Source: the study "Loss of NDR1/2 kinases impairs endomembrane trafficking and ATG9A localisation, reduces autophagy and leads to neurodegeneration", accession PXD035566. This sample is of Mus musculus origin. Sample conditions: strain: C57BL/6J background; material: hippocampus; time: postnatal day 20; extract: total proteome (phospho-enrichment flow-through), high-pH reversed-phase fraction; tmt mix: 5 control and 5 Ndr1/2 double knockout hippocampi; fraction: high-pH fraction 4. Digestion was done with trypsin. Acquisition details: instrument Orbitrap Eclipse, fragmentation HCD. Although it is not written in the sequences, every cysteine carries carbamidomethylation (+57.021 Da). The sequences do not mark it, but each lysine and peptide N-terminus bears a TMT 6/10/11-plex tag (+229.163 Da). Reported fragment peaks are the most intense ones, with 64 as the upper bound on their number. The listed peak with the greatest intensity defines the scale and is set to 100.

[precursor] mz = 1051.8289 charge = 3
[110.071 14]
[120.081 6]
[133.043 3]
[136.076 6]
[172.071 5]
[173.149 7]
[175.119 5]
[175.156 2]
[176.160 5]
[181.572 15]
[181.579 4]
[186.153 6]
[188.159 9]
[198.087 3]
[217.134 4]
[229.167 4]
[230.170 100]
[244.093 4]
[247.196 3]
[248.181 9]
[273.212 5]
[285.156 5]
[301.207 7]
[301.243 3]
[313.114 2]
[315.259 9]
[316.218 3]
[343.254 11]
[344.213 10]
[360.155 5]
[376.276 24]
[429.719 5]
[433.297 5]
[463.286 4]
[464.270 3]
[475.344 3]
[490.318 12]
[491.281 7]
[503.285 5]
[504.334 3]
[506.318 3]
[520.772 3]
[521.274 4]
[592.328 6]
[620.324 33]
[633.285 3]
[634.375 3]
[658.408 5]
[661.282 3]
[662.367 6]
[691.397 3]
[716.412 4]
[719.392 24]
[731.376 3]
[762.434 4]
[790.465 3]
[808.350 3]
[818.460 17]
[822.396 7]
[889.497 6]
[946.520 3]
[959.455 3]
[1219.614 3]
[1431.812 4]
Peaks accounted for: y1 376.276; y2 433.297; y3 490.318; y5 662.367; y6 822.396; y7 959.455; b1 344.213; b2 491.281; b3 620.324; b4 719.392; b5 818.460; b6 889.497; b7 946.520; b10 1219.614; a1 316.218; a2 463.286; a3 592.328; a4 691.397; a5 790.465; internal-PFD 360.155; imm H 110.071; imm F 120.081; imm C(cam) 133.043; intact tag 230.170
Ranking:
1. NFEVVAGTGDQCLPFDQSHCGDGGK [99%]
Mods: only the fixed ones | Molecular formula: C128[13C]8H207N35[15N]2O45S2 | Calculated monoisotopic mass: 3152.4697 Da | Intensity explained: 62% | Bond coverage: 14 of 24 | Protein match: Teneurin-1 (Tenm1, Q9WTS4) | Protein positions: 1281-1305 | Organism: Mus musculus | Neutral mass: 3152.465 Da | Residues the ladder does not order: T8-D10, Q11-S18, G21-D22